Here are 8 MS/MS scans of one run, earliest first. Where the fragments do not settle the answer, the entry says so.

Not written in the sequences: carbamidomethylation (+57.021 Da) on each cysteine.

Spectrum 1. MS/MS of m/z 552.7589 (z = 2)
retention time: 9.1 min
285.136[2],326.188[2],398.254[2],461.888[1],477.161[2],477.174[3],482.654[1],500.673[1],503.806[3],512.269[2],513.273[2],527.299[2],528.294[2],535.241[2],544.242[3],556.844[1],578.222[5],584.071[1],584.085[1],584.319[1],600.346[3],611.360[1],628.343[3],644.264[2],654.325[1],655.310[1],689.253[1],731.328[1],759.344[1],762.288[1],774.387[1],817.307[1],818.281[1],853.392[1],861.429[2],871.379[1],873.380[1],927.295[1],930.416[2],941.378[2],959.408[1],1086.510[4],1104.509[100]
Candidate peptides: {"RLQETY[Phospho]SK": "90%"}
PTMs: phosphorylation on Y6
Explained intensity: 74%
From protein: Centrosome-associated protein 350 (CEP350, Q5VT06)
Location: 656-663
Protein's organism: Homo sapiens
Order not shown by the fragments: R1-Q3, S7-K8
Identified fragments: 398.254 is b3 | 477.174 is y3 | 527.299 is b4 | 544.242 is p-NH3^2 | 578.222 is y4 | 600.346 is a5 | 628.343 is b5 | 689.253 is y5-H2O | 817.307 is y6-H2O | 818.281 is y6-NH3 | 871.379 is b6 | 930.416 is y7-H2O | 941.378 is b7-NH3 | 1104.509 is p

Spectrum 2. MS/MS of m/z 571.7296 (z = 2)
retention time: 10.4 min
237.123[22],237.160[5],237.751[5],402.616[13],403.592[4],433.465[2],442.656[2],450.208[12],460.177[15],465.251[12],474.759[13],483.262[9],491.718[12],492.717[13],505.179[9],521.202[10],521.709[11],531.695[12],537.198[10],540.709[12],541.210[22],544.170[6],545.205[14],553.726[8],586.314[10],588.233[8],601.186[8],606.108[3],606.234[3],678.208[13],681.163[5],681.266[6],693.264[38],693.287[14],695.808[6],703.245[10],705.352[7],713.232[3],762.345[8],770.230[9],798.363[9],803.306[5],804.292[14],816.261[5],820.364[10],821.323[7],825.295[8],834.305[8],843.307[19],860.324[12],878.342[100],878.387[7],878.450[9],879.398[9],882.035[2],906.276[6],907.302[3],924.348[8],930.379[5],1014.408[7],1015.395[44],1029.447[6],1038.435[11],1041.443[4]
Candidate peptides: {"TYGQSTY[Phospho]SR": "99%"}
PTMs: phosphorylation on Y7
Explained intensity: 30%
From protein: 26S proteasome regulatory subunit 7 (PSMC2, P35998)
Location: 35-43
Protein's organism: Homo sapiens
Order not shown by the fragments: Y7-R9
Identified fragments: 237.123 is a2 | 505.179 is y3 | 521.202 is y8^2 | 606.234 is y4 | 693.264 is y5 | 803.306 is y6-H2O | 804.292 is y6-NH3 | 821.323 is y6 | 860.324 is y7-H2O | 878.342 is y7

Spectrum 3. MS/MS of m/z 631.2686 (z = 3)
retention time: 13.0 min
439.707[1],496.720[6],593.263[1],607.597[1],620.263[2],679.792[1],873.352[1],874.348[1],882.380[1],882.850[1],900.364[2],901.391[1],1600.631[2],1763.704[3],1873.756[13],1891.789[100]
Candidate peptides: {"KYY[Phospho]LHDDREGEGSDK": "70%", "KY[Phospho]YLHDDREGEGSDK": "15%"}
From protein: Thyroid hormone receptor-associated protein 3 (THRAP3, Q9Y2W1)
Location: 879-893
Protein's organism: Homo sapiens
Identified fragments (top candidate): 496.720 is y9^2 | 873.352 is b14^2 | 900.364 is b6 | 1600.631 is y13 | 1763.704 is y14 | 1891.789 is p

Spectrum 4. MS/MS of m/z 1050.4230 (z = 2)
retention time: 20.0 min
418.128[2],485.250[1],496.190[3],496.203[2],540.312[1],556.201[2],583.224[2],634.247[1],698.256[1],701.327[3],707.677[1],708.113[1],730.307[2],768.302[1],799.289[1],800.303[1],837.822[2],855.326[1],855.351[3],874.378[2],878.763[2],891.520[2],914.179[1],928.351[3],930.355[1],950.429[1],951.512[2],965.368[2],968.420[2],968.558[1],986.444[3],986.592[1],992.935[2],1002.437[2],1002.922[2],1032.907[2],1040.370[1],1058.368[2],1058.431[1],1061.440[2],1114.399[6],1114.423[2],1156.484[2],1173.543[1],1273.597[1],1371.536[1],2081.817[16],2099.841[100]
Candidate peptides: {"AVAEEDNGSIGEETDSS[Phospho]PGR": "85%"}
PTMs: phosphorylation on S17
Explained intensity: 68%
From protein: Stromal interaction molecule 1 (STIM1, Q13586)
Location: 652-671
Protein's organism: Homo sapiens
Order not shown by the fragments: A1-V2, A3-N7, G8-I10, G11-E12, S17-R20
Identified fragments: 485.250 is y5-H3PO4 | 496.190 is y4 | 583.224 is y5 | 698.256 is y6 | 701.327 is y7-H3PO4 | 768.302 is b8-H2O | 799.289 is y7 | 855.351 is b9-H2O | 928.351 is y8 | 965.368 is y18^2 | 968.420 is b10-H2O | 986.444 is b10 | 1040.370 is y9-NH3 | 1114.399 is y10 | 1371.536 is y13 | 2099.841 is p

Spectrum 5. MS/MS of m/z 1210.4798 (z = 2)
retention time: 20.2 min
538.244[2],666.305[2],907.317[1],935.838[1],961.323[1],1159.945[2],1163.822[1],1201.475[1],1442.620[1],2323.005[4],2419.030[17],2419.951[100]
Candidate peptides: {"MGSDGESDQASATSSDEVQS[Phospho]PVR": "60%"}
Identified fragments: 538.244 is y4 | 666.305 is y5 | 907.317 is b9 | 961.323 is b10-NH3 | 1201.475 is p-H2O^2 | 1442.620 is y13 | 2419.951 is p

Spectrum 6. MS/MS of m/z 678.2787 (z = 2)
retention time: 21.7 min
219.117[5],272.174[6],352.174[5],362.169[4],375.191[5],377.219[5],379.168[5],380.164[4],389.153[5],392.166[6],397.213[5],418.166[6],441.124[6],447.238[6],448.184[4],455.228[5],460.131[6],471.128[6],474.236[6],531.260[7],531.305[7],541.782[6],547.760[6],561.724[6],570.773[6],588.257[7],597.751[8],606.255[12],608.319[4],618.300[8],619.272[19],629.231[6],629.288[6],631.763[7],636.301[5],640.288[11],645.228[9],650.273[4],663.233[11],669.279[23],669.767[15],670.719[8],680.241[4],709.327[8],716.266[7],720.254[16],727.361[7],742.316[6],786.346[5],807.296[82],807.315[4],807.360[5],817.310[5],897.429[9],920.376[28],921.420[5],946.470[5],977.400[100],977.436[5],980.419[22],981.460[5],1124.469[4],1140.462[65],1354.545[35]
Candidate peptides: {"GSAYGLSGADSY[Phospho]K": "98%"}
PTMs: phosphorylation on Y12
Explained intensity: 56%
From protein: RNA-binding protein 5 (RBM5, P52756)
Location: 788-800
Protein's organism: Homo sapiens
Order not shown by the fragments: G1-S2, A9-K13
Identified fragments: 379.168 is b4 | 418.166 is b5-H2O | 531.260 is b6-H2O | 561.724 is y10-H2O^2 | 597.751 is y11-NH3^2 | 606.255 is y11^2 | 618.300 is b7-H2O | 629.288 is p-H3PO4^2 | 636.301 is b7 | 645.228 is y5-H2O | 663.233 is y5 | 669.279 is p-H2O^2 | 669.767 is p-NH3^2 | 720.254 is y6 | 807.296 is y7 | 920.376 is y8 | 977.400 is y9 | 1140.462 is y10

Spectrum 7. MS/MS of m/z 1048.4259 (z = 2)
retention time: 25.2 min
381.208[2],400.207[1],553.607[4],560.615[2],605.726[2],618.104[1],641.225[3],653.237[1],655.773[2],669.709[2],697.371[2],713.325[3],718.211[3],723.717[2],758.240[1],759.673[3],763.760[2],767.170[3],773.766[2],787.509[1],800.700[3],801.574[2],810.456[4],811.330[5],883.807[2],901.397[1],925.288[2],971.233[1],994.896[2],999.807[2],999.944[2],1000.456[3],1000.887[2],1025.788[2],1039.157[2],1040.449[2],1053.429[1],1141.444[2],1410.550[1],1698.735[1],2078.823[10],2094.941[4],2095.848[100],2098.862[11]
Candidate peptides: {"MTQNPNY[Phospho]Y[Phospho]NLQGISHR": "90%"}
PTMs: phosphorylation on Y7 and phosphorylation on Y8
Explained intensity: 53%
From protein: U5 small nuclear ribonucleoprotein 200 kDa helicase (SNRNP200, O75643)
Location: 1764-1779
Protein's organism: Homo sapiens
Order not shown by the fragments: M1-N4, P5-N6, Y7-N9, Q11-R16
Identified fragments: 697.371 is y6 | 810.456 is y7 | 811.330 is y12^2 | 1410.550 is y10 | 2095.848 is p

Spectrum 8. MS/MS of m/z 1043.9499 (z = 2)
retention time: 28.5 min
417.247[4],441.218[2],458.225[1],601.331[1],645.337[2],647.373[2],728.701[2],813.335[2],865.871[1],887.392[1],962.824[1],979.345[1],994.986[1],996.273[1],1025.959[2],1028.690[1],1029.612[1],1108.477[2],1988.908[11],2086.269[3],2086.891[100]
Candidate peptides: {"TPASTPVSGT[Phospho]PQAS[Phospho]PMIER": "45%", "TPASTPVS[Phospho]GTPQAS[Phospho]PMIER": "35%"}
Identified fragments (top candidate): 417.247 is y3 | 458.225 is b5 | 645.337 is y5 | 865.871 is y15^2 | 1108.477 is y9 | 2086.891 is p

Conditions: The biological material was derived from Homo sapiens. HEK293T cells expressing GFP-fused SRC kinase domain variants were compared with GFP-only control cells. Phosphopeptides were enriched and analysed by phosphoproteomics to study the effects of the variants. The sample: strain: HEK293T; material: cell lysate; extract: TiO2 phosphopeptide enrichment. Digestion of the proteins employed trypsin.